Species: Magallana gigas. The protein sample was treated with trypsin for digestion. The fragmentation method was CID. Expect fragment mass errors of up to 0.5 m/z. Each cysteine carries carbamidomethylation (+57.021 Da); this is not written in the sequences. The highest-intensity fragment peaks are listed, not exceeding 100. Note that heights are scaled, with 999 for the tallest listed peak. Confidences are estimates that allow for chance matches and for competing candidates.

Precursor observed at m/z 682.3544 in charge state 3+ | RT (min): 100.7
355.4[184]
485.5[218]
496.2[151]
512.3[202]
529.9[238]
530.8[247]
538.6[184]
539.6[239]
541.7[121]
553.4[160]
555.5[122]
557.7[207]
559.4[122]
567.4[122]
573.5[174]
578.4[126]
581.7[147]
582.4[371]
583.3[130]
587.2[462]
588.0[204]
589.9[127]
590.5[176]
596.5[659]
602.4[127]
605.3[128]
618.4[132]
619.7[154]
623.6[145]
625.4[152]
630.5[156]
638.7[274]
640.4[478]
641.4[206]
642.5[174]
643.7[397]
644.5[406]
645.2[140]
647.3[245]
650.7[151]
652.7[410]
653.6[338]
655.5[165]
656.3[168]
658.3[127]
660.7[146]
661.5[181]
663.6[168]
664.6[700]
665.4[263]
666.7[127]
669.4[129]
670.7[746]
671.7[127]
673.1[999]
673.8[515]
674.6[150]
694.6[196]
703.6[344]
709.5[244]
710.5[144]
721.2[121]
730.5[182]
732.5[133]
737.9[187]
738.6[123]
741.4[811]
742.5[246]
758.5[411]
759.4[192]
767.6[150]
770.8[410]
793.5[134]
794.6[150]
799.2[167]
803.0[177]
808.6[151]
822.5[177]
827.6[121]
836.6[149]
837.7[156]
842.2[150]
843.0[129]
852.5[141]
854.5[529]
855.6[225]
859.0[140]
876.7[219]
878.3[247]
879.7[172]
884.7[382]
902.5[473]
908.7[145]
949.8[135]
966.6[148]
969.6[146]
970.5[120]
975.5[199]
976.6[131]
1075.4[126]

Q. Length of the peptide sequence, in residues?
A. The peptide has 20 residues.

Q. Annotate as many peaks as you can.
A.
mz,ion
512.3,y4
640.4,y6
741.4,y7
854.5,y8
966.6,y19^2
732.5,b7
496.2,b10^2
596.5,b12^2
652.7,b13^2
703.6,b14^2
767.6,b16^2
803.0,b17^2
641.4,y6 iso1
742.5,y7 iso1
855.6,y8 iso1

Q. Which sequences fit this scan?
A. IGPQHQAGSDSLLTGAAFFK
Confidence in the match: 0.99

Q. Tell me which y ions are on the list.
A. y4, y6, y7, y8 and y19.